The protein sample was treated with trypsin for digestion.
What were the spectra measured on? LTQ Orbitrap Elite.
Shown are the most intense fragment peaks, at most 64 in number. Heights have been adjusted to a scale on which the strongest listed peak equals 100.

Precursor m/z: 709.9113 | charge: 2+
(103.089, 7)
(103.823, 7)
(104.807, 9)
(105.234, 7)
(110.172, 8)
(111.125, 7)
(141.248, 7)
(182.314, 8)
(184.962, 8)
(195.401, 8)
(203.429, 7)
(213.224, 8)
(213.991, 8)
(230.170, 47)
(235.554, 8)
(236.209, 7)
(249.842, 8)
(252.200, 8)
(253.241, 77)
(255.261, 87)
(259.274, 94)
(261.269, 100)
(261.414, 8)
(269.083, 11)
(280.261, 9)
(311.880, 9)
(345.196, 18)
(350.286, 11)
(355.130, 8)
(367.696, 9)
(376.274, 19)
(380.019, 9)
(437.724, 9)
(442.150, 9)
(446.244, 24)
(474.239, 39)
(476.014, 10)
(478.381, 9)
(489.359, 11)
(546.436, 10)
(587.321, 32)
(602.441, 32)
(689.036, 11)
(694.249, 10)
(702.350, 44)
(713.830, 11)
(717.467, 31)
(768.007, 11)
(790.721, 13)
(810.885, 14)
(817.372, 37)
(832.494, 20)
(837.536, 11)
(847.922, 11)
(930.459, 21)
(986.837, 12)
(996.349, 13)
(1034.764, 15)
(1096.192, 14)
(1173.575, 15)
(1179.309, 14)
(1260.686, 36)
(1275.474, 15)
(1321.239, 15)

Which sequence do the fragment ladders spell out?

The precursor, m/z 709.9113 with charge state 2+, has neutral mass 1417.808 Da.

Series: y; read from: C-terminus; start: water plus a proton (19.018):
y1 376.274: +357.256 = K(+229.16)
y2 489.359: +113.085 = L/I
y3 602.441: +113.082 = L/I
y4 717.467: +115.026 = D
y5 832.494: +115.027 = perhaps D
Remaining mass between the last y ion and MH+: 586.32 = an open gap

Start at 1.007 (a proton) and follow the b series from the N-terminus:
b1 345.196: +344.189 = D with the terminal +229.16
b2 474.239: +129.043 = E
b3 587.321: +113.082 = L/I
b4 702.350: +115.029 = perhaps D
b5 817.372: +115.022 = D
b6 930.459: +113.087 = L/I
From the last b ion up to MH+ less water: 470.35 = a gap that may be K(+229.16) + L/I (this step gives no order)

Result: (+229.16)-DEL{115.029}DLLK(+229.16), incomplete where a mass is shown. Mass does not tell L from I, so L stands for either.

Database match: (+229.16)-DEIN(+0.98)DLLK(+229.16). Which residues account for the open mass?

N(+0.98) weighs 115.027, for the gap of 115.029.
Calculated mass 1417.807 Da; observed 1417.808 Da.

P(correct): 0.99
Assignments:
230.170,cleaved tag
345.196,b1
376.274,y1
446.244,a2
474.239,b2
489.359,y2
587.321,b3
602.441,y3
702.350,b4
717.467,y4
817.372,b5
832.494,y5
930.459,b6